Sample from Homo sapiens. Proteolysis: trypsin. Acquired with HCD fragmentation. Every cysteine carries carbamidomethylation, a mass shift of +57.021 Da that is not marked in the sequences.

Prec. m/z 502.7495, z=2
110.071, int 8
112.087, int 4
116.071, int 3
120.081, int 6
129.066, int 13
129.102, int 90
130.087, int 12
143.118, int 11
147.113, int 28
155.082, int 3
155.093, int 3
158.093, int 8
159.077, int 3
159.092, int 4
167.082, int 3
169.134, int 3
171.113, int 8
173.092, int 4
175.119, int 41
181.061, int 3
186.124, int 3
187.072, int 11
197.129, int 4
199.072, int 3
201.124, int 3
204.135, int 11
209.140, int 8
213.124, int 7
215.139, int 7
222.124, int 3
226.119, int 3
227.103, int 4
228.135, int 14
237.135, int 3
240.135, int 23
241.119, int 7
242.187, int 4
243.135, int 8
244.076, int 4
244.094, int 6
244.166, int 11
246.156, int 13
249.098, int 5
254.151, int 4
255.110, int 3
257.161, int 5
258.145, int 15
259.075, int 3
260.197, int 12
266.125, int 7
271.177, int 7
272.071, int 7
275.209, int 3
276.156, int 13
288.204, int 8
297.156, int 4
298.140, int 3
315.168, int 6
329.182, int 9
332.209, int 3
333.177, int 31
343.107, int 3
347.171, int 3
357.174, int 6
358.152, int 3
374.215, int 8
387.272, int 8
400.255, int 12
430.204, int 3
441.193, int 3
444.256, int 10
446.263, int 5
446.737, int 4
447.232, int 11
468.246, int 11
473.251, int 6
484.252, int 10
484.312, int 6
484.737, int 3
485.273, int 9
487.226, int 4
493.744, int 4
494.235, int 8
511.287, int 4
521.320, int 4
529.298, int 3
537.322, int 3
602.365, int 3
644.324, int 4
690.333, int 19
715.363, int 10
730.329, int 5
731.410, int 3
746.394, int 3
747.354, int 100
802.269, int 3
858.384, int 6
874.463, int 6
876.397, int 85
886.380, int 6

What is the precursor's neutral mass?
Using (m/z − 1.00728) × 2, the mass is 1003.484 Da.

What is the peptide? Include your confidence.
KEGWGGGGTR
Assignment confidence: 0.99

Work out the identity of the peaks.
y1	175.119
y5	447.232
y7	690.333
y8	747.354
y9	876.397
b2	258.145
b3	315.168
y1-NH3	158.093
y5-NH3	430.204
y6-NH3	487.226
y8-NH3	730.329
y9-H2O	858.384
b2-H2O	240.135
b2-NH3	241.119
b3-H2O	297.156
b3-NH3	298.140
p-H2O²⁺	493.744
p-NH3²⁺	494.235
int(GWGG)	358.152
R-NH3 immonium	112.087
W immonium	159.092

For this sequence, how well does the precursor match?
Theoretical m/z 502.7490; mass error +0.9 ppm.